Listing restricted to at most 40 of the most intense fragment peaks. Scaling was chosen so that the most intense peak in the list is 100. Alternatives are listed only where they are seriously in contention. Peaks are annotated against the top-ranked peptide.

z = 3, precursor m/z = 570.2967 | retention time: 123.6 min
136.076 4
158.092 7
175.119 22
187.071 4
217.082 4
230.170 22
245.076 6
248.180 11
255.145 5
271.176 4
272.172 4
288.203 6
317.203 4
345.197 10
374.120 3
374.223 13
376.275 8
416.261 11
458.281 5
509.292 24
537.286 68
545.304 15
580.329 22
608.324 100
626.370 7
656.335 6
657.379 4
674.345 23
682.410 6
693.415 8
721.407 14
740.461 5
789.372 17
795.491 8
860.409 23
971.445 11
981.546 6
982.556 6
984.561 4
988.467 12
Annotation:
mz,ion
175.119,y1
288.203,y2
416.261,y3
545.304,y4
674.345,y5
789.372,y6
860.409,y7
988.467,y8
317.203,b1
374.223,b2
537.286,b3
608.324,b4
721.407,b5
158.092,y1-NH3
271.176,y2-NH3
656.335,y5-H2O
971.445,y8-NH3
509.292,a3
580.329,a4
693.415,a5
187.071,internal AD
217.082,internal DE-CO
245.076,internal DE
374.120,internal DEE
136.076,immonium Y
230.170,whole tag
Hits:
* [TMT6plex]-SGYAIQADEEQLR, 99%
Mods: a TMT 6/10/11-plex tag on the N-terminus
Formula: C70[13C]4H118N19[15N]O26
Theoretical neutral mass: 1707.8631 Da
Backbone bonds with an ion: 12 of 12
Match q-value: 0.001
Protein: Nucleoporin p54 (NUP54, Q7Z3B4)
Residues: 399-411

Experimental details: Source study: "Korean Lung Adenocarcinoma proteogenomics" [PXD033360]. Sampled organism(s): Homo sapiens. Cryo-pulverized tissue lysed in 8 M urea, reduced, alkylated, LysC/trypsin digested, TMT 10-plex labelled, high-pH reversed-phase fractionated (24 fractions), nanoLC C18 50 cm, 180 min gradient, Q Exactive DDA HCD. Recorded for this sample: material: lung tissue; clinical group: never-smoker lung adenocarcinoma without EGFR or ALK alteration; extract: tryptic peptides, high-pH reversed-phase fraction, global proteome; fraction: 15. Peptides were generated by digestion with trypsin. The fragmentation method was HCD, and the measurements were made on Q Exactive.